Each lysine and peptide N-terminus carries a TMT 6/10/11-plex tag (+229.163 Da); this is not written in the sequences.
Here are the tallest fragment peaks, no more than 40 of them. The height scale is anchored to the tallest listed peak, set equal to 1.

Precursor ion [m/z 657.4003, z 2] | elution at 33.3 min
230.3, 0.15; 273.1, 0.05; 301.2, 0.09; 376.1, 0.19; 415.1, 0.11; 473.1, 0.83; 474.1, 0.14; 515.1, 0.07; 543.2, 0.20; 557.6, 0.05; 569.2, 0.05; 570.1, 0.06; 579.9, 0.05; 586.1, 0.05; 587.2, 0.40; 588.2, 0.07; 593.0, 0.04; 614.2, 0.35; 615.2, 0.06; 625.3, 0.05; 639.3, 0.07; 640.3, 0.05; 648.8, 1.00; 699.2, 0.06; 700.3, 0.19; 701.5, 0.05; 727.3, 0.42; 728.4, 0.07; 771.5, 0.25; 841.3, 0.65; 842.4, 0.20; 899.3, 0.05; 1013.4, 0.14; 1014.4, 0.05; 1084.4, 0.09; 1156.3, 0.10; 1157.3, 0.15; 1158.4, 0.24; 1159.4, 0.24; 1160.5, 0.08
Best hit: ANQAINPK [confident]
Modified residues: only the fixed ones
Formula: C52[13C]8H102N14[15N]2O16
Mass error: -0.6 ppm
Share of listed intensity explained: 66%
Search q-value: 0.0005
Precursor neutral mass: 1312.786 Da
Order taken from the database: none
Matched peaks:
230.3, 0.15 (?); 273.1, 0.05 (a1); 301.2, 0.09 (b1); 376.1, 0.19 (y1); 415.1, 0.11 (b2); 473.1, 0.83 (y2); 474.1, 0.14 (y2 M+1); 515.1, 0.07 (a3); 543.2, 0.20 (b3); 557.6, 0.05 (?); 569.2, 0.05 (y3-H2O); 570.1, 0.06 (y3-NH3); 579.9, 0.05 (?); 586.1, 0.05 (?); 587.2, 0.40 (y3); 588.2, 0.07 (y3 M+1); 593.0, 0.04 (?); 614.2, 0.35 (b4); 615.2, 0.06 (b4 M+1); 625.3, 0.05 (?); 639.3, 0.07 (?); 640.3, 0.05 (?); 648.8, 1.00 (?); 699.2, 0.06 (a5); 700.3, 0.19 (y4); 701.5, 0.05 (y4 M+1); 727.3, 0.42 (b5); 728.4, 0.07 (b5 M+1); 771.5, 0.25 (y5); 841.3, 0.65 (b6); 842.4, 0.20 (b6 M+1); 899.3, 0.05 (y6); 1013.4, 0.14 (y7); 1014.4, 0.05 (y7 M+1); 1084.4, 0.09 (?); 1156.3, 0.10 (?); 1157.3, 0.15 (?); 1158.4, 0.24 (?); 1159.4, 0.24 (?); 1160.5, 0.08 (?)

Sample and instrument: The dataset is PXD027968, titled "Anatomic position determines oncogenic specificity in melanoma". This sample is of Homo sapiens origin. Sample details: strain: WM3918; material: melanoma cells; genotype: CRKL overexpression; extract: anti-V5 immunoprecipitation; multiplexed groups: V5-tagged CRKL bait (6 replicates) and untagged CRKL control (5 replicates). For digestion, trypsin was used. MS2 spectra: CID, acquired on Orbitrap Fusion Lumos. Expect fragment mass errors of up to 0.5 m/z.